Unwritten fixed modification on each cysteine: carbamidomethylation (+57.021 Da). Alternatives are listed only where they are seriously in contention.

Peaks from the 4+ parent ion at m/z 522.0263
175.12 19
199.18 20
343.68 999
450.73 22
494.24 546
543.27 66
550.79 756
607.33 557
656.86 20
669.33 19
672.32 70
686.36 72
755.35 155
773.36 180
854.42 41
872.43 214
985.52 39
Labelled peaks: y1 +R (175.12), y5 (686.36), y5²⁺ (343.68), y7²⁺ +VD (450.73), y8²⁺ +S (494.24), y9²⁺ +L (550.79), y10²⁺ +I (607.33), y11²⁺ +V (656.86), b5 (543.27), b6 +E (672.32), b7 +T (773.36), b8 +V (872.43), b9 +I (985.52), y5-NH3 (669.33), b7-H2O (755.35), b8-H2O (854.42)
Call: KGDELETVILSVDPERER (prob. 0.99)
Modifications: none
Chemical formula: C88H149N25O33
Error: +0.5 ppm
Matched intensity: 99%
Bond coverage: 9 of 17
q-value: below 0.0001
Protein: 30S ribosomal protein S1 (rpsA, Q88M03)
Protein positions: 429-446
Taxon: Pseudomonas putida
Measured neutral mass: 2084.076 Da
Stretches of unproven order: K1-L5, V12-D13, P14-E17

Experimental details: The biological source of the sample is Pseudomonas putida KT2440. Sample details: strain: PaW85 (KT2440 isogenic); material: whole cells; genotype: wild type; medium: M9 glucose + casamino acids; time: mid-log phase. Digested with trypsin. The instrument in this experiment was LTQ Orbitrap XL.